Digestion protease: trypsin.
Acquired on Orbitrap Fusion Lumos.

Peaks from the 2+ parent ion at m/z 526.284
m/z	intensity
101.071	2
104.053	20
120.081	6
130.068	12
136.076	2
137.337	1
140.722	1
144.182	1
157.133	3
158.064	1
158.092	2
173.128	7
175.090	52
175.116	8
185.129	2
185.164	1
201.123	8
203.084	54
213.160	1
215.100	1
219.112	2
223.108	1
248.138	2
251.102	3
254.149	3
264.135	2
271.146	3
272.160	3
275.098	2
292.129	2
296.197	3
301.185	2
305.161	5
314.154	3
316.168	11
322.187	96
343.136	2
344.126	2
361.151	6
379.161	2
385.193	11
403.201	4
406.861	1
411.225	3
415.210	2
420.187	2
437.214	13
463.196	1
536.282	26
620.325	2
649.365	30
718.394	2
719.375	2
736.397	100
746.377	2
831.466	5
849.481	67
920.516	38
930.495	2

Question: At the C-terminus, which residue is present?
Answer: Arginine [R].

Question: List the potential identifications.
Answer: MALSIVDFR - secure

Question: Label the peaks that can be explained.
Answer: 175.116 [y(1)], 322.187 [y(2)], 437.214 [y(3)], 536.282 [y(4)], 649.365 [y(5)], 736.397 [y(6)], 849.481 [y(7)], 920.516 [y(8)], 203.084 [b(2)], 316.168 [b(3)], 403.201 [b(4)], 158.092 [y(1)-17], 305.161 [y(2)-17], 420.187 [y(3)-17], 719.375 [y(6)-17], 831.466 [y(7)-18], 385.193 [b(4)-18], 175.090 [a(2)], 157.133 [internal AL-28], 173.128 [internal LS-28], 185.129 [internal AL], 185.164 [internal IV-28], 201.123 [internal LS], 213.160 [internal IV], 215.100 [internal VD], 254.149 [internal ALS-18], 272.160 [internal ALS], 104.053 [immonium M], 120.081 [immonium F]